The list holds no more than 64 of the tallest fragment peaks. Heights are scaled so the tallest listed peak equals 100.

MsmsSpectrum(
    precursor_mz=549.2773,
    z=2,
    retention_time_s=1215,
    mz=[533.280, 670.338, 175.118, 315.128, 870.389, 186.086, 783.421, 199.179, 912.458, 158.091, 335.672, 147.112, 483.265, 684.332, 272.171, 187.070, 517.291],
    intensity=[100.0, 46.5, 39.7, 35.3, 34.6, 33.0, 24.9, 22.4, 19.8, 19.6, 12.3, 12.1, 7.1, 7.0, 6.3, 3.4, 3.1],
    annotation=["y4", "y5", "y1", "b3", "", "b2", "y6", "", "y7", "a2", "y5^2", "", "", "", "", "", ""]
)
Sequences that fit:
1. NAEIHPNFR (confidence 0.90)
Modifications: none | Chemical formula: C48H72N16O14 | Mass error: -1.2 ppm | Explained intensity: 78% | Cleavages seen: 5 of 8 | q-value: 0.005 | Precursor neutral mass: 1096.540 Da

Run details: Cleaved with trypsin. The instrument used was Q Exactive.